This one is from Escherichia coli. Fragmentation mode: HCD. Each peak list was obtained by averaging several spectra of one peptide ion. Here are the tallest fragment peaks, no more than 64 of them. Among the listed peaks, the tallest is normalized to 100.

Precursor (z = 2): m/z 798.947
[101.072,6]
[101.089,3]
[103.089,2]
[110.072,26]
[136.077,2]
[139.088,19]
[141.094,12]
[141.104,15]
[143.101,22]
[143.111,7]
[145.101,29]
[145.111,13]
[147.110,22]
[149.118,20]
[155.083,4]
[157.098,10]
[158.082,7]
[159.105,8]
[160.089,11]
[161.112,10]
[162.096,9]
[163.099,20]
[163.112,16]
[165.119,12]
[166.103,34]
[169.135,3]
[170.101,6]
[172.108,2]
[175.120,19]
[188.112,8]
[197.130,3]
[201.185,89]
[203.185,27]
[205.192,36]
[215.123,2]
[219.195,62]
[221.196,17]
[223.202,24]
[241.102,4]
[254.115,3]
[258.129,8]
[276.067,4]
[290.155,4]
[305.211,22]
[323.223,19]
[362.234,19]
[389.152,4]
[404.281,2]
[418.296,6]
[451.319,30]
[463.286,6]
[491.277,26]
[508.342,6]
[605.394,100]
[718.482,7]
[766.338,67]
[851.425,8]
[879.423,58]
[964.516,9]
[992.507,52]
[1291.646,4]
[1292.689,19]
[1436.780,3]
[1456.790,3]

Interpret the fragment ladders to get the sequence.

Precursor m/z 798.947, charge 2+, neutral mass 1595.879 Da.

y ladder, starting at 19.018 for water plus a proton, read from the C-terminus:
y1 451.319: +432.301 = K(+304.21)
y2 508.342: +57.023 = G
y3 605.394: +97.052 = P
y4 718.482: +113.088 = L/I
Interval from the last y ion to the full peptide (MH+): 878.40 = an unread stretch

From a start of one proton (1.007), the b ions read from the N-terminal end:
b1 362.234: +361.227 = G with the terminal +304.21
b2 491.277: +129.043 = E
b(n) 766.338: +275.061 = an unread stretch
b(n) 879.423: +113.085 = L/I
b(n) 992.507: +113.084 = L/I
Difference between MH+ less water and the last b ion: 586.37 = an unread stretch

Result: (+304.21)-GE[gap 275.061]LLPGK(+304.21), incomplete where a mass is shown. Each L may be isoleucine.

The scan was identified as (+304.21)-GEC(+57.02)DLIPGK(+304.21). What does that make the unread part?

275.061 = C(+57.02)D (calculated 275.058)
Its calculated mass is 1595.880 Da, and the precursor gives 1595.879.

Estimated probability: 0.99
Ion assignments:
- y3, 605.394
- b4, 766.338
- b5, 879.423
- b6, 992.507
- y1, 451.319
- b2, 491.277
- cleaved tag, 305.211
- b1, 362.234
- a6, 964.516
- a5, 851.425
- y4, 718.482
- y2, 508.342
- a2, 463.286
- internal C(+57.02)DL, 389.152